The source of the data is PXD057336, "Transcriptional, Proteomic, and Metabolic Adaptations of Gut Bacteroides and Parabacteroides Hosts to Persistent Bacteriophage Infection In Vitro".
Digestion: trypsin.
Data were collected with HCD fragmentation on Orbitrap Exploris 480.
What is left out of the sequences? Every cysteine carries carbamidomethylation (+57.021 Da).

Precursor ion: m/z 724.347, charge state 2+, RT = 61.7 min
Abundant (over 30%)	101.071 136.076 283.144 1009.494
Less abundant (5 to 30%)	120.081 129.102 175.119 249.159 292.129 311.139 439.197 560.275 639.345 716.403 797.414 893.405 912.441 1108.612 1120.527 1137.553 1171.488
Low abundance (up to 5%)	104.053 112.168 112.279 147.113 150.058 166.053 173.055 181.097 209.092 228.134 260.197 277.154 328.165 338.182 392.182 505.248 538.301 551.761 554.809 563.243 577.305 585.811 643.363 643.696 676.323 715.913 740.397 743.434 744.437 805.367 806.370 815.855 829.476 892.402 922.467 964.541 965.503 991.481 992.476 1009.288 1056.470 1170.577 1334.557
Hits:
1) FYQPDGTTSLYR (prob. 99%)
Modifications: none | Elemental formula: C66H94N16O21 | Intensity explained: 70% | Residues whose order the peaks leave open: F1-Y2, S9-L10
Fragment annotation:
immonium Q: 101.071
immonium F: 120.081
immonium Y: 136.076
DG internal: 173.055
y1: 175.119
a2: 283.144
YQ internal: 292.129
b2: 311.139
y2: 338.182
b3: 439.197
y9++: 505.248
y4: 538.301
y10-H2O++: 560.275
y5: 639.345
y6: 740.397
y7: 797.414
y8: 912.441
y9-H2O: 991.481
y9-NH3: 992.476
y9: 1009.494
y10-NH3: 1120.527
y10: 1137.553
Further peaks fit a co-eluting peptide: IYDYSELSDADR [z=2] - b2 277.154, b3 392.182, y5 563.243, y6 676.323, y7 805.367, y8 892.402